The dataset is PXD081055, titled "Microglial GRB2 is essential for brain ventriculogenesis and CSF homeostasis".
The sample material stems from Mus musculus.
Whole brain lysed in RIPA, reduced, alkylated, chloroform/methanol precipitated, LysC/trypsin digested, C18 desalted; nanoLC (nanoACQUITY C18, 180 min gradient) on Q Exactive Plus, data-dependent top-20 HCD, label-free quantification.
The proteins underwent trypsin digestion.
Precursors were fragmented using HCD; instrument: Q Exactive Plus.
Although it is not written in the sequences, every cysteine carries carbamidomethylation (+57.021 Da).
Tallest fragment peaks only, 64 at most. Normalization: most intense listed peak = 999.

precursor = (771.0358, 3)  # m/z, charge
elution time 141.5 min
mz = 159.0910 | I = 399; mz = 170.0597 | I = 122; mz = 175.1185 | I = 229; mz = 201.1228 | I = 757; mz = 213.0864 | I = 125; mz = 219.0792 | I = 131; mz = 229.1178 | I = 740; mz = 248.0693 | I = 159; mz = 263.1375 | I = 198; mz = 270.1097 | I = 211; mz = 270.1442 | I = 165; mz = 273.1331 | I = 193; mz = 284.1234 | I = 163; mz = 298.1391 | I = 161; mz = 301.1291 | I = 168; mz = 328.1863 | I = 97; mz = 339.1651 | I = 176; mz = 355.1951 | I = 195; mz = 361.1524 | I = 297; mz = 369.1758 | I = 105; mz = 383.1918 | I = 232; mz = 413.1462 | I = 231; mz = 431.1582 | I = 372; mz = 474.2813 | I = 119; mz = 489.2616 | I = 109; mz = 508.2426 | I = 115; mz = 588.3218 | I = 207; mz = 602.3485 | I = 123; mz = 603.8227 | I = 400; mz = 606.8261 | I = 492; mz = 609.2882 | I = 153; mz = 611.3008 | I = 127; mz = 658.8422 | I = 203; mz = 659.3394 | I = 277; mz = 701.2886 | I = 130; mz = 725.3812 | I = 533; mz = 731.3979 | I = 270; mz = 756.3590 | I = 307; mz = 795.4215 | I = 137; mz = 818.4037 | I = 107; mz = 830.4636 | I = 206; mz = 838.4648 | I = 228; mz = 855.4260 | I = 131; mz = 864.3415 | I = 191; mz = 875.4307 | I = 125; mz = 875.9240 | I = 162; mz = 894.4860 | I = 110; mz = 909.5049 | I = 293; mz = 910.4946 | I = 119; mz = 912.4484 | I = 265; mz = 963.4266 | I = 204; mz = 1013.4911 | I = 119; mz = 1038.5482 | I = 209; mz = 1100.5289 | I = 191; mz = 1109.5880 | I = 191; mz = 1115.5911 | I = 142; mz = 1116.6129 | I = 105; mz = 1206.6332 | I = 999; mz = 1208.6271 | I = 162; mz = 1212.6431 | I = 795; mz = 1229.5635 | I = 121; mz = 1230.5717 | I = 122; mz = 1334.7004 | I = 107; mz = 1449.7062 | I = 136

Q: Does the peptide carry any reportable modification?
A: Yes, oxidation on M4.

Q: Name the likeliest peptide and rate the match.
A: ETAM[+15.9949]INWDQPAEAIHNWIR
Match probability: 0.99

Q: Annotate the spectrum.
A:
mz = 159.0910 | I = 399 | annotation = imm. W; mz = 170.0597 | I = 122 | annotation = ?; mz = 175.1185 | I = 229 | annotation = y1; mz = 201.1228 | I = 757 | annotation = ?; mz = 213.0864 | I = 125 | annotation = b2-H2O; mz = 219.0792 | I = 131 | annotation = ?; mz = 229.1178 | I = 740 | annotation = ?; mz = 248.0693 | I = 159 | annotation = ?; mz = 263.1375 | I = 198 | annotation = ?; mz = 270.1097 | I = 211 | annotation = ?; mz = 270.1442 | I = 165 | annotation = ?; mz = 273.1331 | I = 193 | annotation = ?; mz = 284.1234 | I = 163 | annotation = b3-H2O; mz = 298.1391 | I = 161 | annotation = internal-PAE; mz = 301.1291 | I = 168 | annotation = ?; mz = 328.1863 | I = 97 | annotation = ?; mz = 339.1651 | I = 176 | annotation = ?; mz = 355.1951 | I = 195 | annotation = ?; mz = 361.1524 | I = 297 | annotation = ?; mz = 369.1758 | I = 105 | annotation = internal-PAEA; mz = 383.1918 | I = 232 | annotation = ?; mz = 413.1462 | I = 231 | annotation = ?; mz = 431.1582 | I = 372 | annotation = b4-H2O; mz = 474.2813 | I = 119 | annotation = y3; mz = 489.2616 | I = 109 | annotation = ?; mz = 508.2426 | I = 115 | annotation = ?; mz = 588.3218 | I = 207 | annotation = y4; mz = 602.3485 | I = 123 | annotation = ?; mz = 603.8227 | I = 400 | annotation = y10(2+); mz = 606.8261 | I = 492 | annotation = ?; mz = 609.2882 | I = 153 | annotation = ?; mz = 611.3008 | I = 127 | annotation = ?; mz = 658.8422 | I = 203 | annotation = y11-H2O(2+); mz = 659.3394 | I = 277 | annotation = y11-NH3(2+); mz = 701.2886 | I = 130 | annotation = ?; mz = 725.3812 | I = 533 | annotation = y5; mz = 731.3979 | I = 270 | annotation = ?; mz = 756.3590 | I = 307 | annotation = ?; mz = 795.4215 | I = 137 | annotation = ?; mz = 818.4037 | I = 107 | annotation = y13(2+); mz = 830.4636 | I = 206 | annotation = ?; mz = 838.4648 | I = 228 | annotation = y6; mz = 855.4260 | I = 131 | annotation = ?; mz = 864.3415 | I = 191 | annotation = ?; mz = 875.4307 | I = 125 | annotation = y14(2+); mz = 875.9240 | I = 162 | annotation = ?; mz = 894.4860 | I = 110 | annotation = ?; mz = 909.5049 | I = 293 | annotation = y7; mz = 910.4946 | I = 119 | annotation = ?; mz = 912.4484 | I = 265 | annotation = ?; mz = 963.4266 | I = 204 | annotation = ?; mz = 1013.4911 | I = 119 | annotation = ?; mz = 1038.5482 | I = 209 | annotation = y8; mz = 1100.5289 | I = 191 | annotation = ?; mz = 1109.5880 | I = 191 | annotation = y9; mz = 1115.5911 | I = 142 | annotation = ?; mz = 1116.6129 | I = 105 | annotation = ?; mz = 1206.6332 | I = 999 | annotation = y10; mz = 1208.6271 | I = 162 | annotation = ?; mz = 1212.6431 | I = 795 | annotation = ?; mz = 1229.5635 | I = 121 | annotation = ?; mz = 1230.5717 | I = 122 | annotation = ?; mz = 1334.7004 | I = 107 | annotation = y11; mz = 1449.7062 | I = 136 | annotation = y12
Looks chimeric with: DIVPGDIVEIAVGDK, charge 2, m/z 770.42; its peaks: b2 229.12, b3 328.19, y6 602.35, y8 830.46, y11 1115.59, y12 1212.64